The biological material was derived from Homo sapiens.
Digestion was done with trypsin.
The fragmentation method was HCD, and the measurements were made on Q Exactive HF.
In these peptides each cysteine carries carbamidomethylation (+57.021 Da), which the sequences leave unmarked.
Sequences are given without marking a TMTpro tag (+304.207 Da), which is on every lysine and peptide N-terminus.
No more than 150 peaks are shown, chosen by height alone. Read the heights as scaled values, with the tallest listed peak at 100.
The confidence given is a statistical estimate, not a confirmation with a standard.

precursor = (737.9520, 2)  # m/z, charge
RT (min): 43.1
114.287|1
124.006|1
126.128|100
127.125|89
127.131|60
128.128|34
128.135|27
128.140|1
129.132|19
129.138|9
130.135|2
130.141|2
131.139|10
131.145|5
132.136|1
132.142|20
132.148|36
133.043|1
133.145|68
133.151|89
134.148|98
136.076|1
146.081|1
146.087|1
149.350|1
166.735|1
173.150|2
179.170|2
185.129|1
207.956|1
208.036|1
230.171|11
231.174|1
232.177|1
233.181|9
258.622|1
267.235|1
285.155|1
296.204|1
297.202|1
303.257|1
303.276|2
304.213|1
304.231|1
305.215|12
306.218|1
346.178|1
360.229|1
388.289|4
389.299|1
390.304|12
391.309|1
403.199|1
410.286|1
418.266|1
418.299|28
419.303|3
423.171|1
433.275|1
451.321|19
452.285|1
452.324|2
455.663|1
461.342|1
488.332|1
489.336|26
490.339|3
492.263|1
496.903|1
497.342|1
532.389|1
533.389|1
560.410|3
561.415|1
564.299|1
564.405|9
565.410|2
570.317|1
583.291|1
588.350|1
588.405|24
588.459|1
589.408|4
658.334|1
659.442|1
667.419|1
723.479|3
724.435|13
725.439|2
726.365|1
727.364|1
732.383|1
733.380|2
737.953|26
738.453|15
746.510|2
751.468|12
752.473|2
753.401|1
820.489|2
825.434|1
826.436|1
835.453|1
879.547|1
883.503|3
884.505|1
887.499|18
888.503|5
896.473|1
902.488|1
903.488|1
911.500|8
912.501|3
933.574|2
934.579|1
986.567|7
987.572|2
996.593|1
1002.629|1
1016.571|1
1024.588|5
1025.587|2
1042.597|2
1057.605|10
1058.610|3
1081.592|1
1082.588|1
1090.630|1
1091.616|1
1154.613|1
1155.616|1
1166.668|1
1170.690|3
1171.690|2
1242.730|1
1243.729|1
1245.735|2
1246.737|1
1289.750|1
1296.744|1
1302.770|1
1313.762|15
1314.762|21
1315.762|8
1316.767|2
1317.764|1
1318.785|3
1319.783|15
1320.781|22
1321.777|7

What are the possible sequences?
LAVYCLK [99%]

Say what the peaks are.
reporter ion = 126.128, reporter ion = 127.125, reporter ion = 127.131, reporter ion = 128.128, reporter ion = 128.135, reporter ion = 128.140, reporter ion = 129.132, reporter ion = 129.138, reporter ion = 130.135, reporter ion = 130.141, reporter ion = 131.139, reporter ion = 131.145, reporter ion = 132.136, reporter ion = 132.142, reporter ion = 132.148, imm C(cam) = 133.043, reporter ion = 133.145, reporter ion = 133.151, reporter ion = 134.148, imm Y = 136.076, intact tag = 305.215, intact tag iso1 = 306.218, a1 = 390.304, a1 iso1 = 391.309, b1 = 418.299, b1 iso1 = 419.303, internal VYC = 423.171, y1 = 451.321, y1 iso1 = 452.324, a2 = 461.342, b2 = 489.336, b2 iso1 = 490.339, a3 = 560.410, a3 iso1 = 561.415, y2 = 564.405, y2 iso1 = 565.410, b3 = 588.405, b3 iso1 = 589.408, y3 = 724.435, y3 iso1 = 725.439, precursor++ = 737.953, precursor++ iso1 = 738.453, b4 = 751.468, b4 iso1 = 752.473, a5 = 883.503, a5 iso1 = 884.505, y4 = 887.499, y4 iso1 = 888.503, b5 = 911.500, b5 iso1 = 912.501, y5 = 986.567, y5 iso1 = 987.572, a6 = 996.593, b6 = 1024.588, b6 iso1 = 1025.587, y6 = 1057.605, y6 iso1 = 1058.610

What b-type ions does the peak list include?
b1, b2, b3, b4, b5 and b6.